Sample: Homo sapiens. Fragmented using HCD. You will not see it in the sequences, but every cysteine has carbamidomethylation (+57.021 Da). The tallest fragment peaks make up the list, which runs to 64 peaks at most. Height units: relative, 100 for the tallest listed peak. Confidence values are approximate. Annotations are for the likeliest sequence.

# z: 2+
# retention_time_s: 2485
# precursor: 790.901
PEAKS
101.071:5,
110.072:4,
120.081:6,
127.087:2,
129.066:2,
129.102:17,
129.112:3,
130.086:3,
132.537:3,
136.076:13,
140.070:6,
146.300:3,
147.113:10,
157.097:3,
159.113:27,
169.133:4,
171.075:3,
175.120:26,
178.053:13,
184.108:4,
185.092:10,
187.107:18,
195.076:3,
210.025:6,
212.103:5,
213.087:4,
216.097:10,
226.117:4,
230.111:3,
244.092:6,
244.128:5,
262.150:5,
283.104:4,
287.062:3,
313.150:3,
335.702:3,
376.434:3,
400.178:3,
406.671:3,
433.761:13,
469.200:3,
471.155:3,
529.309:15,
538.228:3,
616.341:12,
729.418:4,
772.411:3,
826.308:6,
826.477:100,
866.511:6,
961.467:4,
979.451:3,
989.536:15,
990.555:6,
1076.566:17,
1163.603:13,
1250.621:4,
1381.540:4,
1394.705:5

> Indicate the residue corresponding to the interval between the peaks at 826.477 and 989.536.
Subtraction gives 163.059, which matches the residue mass of tyrosine (Y) (163.063).

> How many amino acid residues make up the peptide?
16 residues.

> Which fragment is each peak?
m/z 175.12: y(1)+
m/z 262.15: y(2)+
m/z 529.31: y(5)+
m/z 616.34: y(6)+
m/z 729.42: y(7)+
m/z 826.48: y(8)+
m/z 989.54: y(9)+
m/z 1076.57: y(10)+
m/z 1163.60: y(11)+
m/z 1250.62: y(12)+
m/z 1394.71: y(14)+
m/z 187.11: b(2)+
m/z 244.13: b(3)+
m/z 226.12: b(3)-H2O+
m/z 313.15: b(4)-H2O+
m/z 400.18: b(5)-H2O+
m/z 159.11: a(2)+
m/z 129.10: internal VG-CO
m/z 157.10: internal VG
m/z 185.09: internal SP
m/z 129.11: imm(R)
m/z 136.08: imm(Y)

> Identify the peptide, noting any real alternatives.
1. SVGSSSSYPISPAVSR [99%]

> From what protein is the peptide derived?
Plectin (PLEC, Q15149), residues 4386 to 4401.